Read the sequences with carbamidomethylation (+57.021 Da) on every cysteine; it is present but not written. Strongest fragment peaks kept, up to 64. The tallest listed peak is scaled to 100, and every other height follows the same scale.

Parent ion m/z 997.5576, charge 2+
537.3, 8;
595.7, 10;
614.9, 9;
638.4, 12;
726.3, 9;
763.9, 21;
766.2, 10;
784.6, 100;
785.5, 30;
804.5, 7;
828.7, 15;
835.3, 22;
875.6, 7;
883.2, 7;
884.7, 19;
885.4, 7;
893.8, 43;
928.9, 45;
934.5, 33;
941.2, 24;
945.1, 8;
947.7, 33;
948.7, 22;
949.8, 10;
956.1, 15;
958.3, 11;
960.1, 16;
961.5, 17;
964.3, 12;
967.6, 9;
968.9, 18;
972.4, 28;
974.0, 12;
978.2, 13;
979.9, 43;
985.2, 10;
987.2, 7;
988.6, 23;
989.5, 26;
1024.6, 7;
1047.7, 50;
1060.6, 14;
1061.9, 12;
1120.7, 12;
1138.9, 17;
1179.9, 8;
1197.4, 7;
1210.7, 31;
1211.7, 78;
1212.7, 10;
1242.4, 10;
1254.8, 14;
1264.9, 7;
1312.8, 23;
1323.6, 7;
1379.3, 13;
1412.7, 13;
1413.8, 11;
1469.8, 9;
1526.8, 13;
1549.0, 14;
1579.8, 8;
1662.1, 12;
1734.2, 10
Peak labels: {"784.6": "y8", "947.7": "y9", "1060.6": "y10", "1254.8": "y12", "1412.7": "y14", "1469.8": "y15", "1526.8": "y16", "835.3": "y18(2+)", "884.7": "y19(2+)", "941.2": "y20(2+)", "934.5": "b11", "1047.7": "b12", "1210.7": "b13", "1549.0": "b17", "1662.1": "b18", "1179.9": "y11-H2O", "875.6": "y19-H2O(2+)", "988.6": "parent-H2O(2+)", "989.5": "parent-NH3(2+)", "785.5": "y8 isotope", "948.7": "y9 isotope", "1413.8": "y14 isotope"}
Suggested sequence: ILVAAGGTGGHIYPGLAIADK [0.99]
Mass error: +0.5 ppm | Intensity explained: 45% | Bond coverage: 12 of 20 | Protein match: UDP-N-acetylglucosamine--N-acetylmuramyl-(pentapeptide) pyrophosphoryl-undecaprenol N-acetylglucosamine transferase (murG, A0AAC9W4V4) | Residues: 3-23 | Species: Eubacterium limosum | Precursor neutral mass: 1993.101 Da

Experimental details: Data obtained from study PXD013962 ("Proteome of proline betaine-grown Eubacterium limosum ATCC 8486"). Source organism: Eubacterium limosum. The sample: strain: ATCC 8486; material: cells; medium: defined medium with 50 mM proline betaine; treatment: growth substrate proline betaine. Digestion enzyme: trypsin. Instrument for these spectra: Orbitrap Fusion. Expect fragment mass errors of up to 0.5 m/z.